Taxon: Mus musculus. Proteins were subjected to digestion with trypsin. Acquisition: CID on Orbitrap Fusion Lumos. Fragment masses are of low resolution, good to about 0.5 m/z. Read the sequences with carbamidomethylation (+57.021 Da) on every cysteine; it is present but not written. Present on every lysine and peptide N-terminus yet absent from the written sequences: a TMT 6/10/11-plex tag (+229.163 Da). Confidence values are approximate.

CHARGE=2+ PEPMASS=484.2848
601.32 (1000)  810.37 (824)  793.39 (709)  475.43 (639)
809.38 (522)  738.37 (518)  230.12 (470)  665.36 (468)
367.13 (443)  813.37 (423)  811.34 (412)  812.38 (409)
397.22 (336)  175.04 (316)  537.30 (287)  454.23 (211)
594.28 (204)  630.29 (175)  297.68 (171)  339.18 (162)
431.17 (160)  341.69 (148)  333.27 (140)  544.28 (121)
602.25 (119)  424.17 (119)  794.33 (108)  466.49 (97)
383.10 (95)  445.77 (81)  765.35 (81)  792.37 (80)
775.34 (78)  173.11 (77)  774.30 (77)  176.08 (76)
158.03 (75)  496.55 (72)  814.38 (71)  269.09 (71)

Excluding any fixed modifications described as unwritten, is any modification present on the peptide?
No modifications to list.

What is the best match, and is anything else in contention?
HGLGAQR
Assignment confidence: 99%

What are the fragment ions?
158.03  y1-NH3
175.04  y1
297.68  b4(2+)
333.27  b5(2+)
339.18  a1
367.13  b1
397.22  b6(2+)
424.17  b2
431.17  y4
475.43  p-H2O(2+)
537.30  b3
544.28  y5
594.28  b4
601.32  y6
602.25  y6 M+1
665.36  b5
775.34  b6-H2O
793.39  b6
794.33  b6 M+1

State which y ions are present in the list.
y1, y4, y5 and y6.

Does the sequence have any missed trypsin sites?
No, none.

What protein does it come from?
Adipocyte enhancer-binding protein 1 (Aebp1, Q640N1), residues 399 to 405.

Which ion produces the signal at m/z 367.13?
The peak at m/z 367.13 is b1: the first residue (H), charge 1+.